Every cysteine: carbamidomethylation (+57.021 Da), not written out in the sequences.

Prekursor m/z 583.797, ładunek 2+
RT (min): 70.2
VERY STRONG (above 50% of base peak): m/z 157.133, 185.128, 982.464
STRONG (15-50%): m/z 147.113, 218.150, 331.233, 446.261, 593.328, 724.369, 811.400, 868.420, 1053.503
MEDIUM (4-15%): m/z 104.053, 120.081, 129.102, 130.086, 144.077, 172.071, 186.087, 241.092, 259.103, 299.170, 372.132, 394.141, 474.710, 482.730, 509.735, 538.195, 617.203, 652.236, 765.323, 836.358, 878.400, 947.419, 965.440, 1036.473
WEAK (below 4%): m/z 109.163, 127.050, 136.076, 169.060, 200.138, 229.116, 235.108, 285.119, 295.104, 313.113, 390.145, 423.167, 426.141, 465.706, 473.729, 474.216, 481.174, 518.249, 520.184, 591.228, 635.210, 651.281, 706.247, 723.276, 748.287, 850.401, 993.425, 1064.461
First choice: LANGSMFDIAK (secure, 99%)
PTMs: none; Elemental formula: C51H83N13O16S; Calculated monoisotopic mass: 1165.5801 Da; Neutral mass: 1165.579 Da; Residues whose order the peaks leave open: none
Fragment ions: 147.11: y1, 218.15: y2, 331.23: y3, 446.26: y4, 593.33: y5, 724.37: y6, 811.40: y7, 868.42: y8, 982.46: y9, 1053.50: y10, 185.13: b2, 299.17: b3, 836.36: b8, 129.10: y1-H2O, 130.09: y1-NH3, 200.14: y2-H2O, 965.44: y9-NH3, 482.73: y9-H2O++, 1036.47: y10-NH3, 518.25: y10-H2O++, 157.13: a2, 144.08: internal NG-CO, 172.07: internal NG, 186.09: internal AN, 229.12: internal DI, 241.09: internal NGS-H2O, 259.10: internal NGS, 390.15: internal NGSM, 394.14: internal MFD, 423.17: internal GSMF, 481.17: internal SMFD, 104.05: imm. M, 120.08: imm. F

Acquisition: The biological material was derived from Marchantia polymorpha. Sample conditions: run type: fraction series; material: thallus with rhizoids; pooled conditions: Tak-1, Tak-2, Mpfer-1, Mpmri-1; extract: strong cation exchange fractionation; fraction: SCX fraction 6. Enzyme used for proteolysis: trypsin. Mass spectrometer: Q Exactive Plus. Fragmentation method: HCD.